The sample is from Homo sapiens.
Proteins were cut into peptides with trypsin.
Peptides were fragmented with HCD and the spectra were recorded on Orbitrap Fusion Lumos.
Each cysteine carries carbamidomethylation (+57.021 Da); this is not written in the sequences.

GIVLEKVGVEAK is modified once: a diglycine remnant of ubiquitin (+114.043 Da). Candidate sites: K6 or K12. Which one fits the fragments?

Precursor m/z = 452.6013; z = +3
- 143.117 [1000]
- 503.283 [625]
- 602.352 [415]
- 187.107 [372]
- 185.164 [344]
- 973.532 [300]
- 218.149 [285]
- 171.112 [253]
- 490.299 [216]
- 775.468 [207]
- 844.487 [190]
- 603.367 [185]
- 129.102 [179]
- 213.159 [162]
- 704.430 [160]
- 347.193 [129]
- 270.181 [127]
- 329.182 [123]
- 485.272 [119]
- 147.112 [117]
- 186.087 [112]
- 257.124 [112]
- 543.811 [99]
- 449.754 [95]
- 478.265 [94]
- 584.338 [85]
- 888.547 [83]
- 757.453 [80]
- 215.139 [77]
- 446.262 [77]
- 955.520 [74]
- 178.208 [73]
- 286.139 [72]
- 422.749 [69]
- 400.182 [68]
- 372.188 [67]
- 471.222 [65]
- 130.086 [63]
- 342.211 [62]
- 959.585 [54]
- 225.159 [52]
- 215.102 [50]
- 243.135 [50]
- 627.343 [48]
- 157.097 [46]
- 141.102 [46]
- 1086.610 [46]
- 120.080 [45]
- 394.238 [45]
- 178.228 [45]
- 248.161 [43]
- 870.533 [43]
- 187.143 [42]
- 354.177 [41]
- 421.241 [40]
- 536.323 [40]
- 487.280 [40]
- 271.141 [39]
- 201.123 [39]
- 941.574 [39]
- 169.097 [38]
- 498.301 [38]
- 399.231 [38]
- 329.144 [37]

The modification is located at K6, i.e. GIVLEK[+114.0429]VGVEAK. With the modification on K6 there is a fit to y2 at 218.149, y5 at 503.283 and y6 at 602.352; with it on K12 there is not.

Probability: 99%
Assigned peaks: 129.102 is y1-H2O, 130.086 is y1-NH3, 143.117 is a2, 147.112 is y1, 157.097 is internal VG, 171.112 is b2, 185.164 is internal IV-CO, 201.123 is y2-NH3, 213.159 is internal IV, 215.139 is internal LE-CO, 218.149 is y2, 243.135 is internal LE, 270.181 is b3, 286.139 is internal GVE, 329.182 is y3-H2O, 342.211 is internal K[+114.0429]V, 347.193 is y3, 354.177 is internal EK[+114.0429]-H2O, 372.188 is internal EK[+114.0429], 422.749 is y7²⁺, 446.262 is y4, 478.265 is y8-H2O²⁺, 485.272 is y5-H2O, 498.301 is internal K[+114.0429]VGV, 503.283 is y5, 543.811 is y9²⁺, 584.338 is y6-H2O, 602.352 is y6, 844.487 is y7, 955.520 is y8-H2O, 973.532 is y8, 1086.610 is y9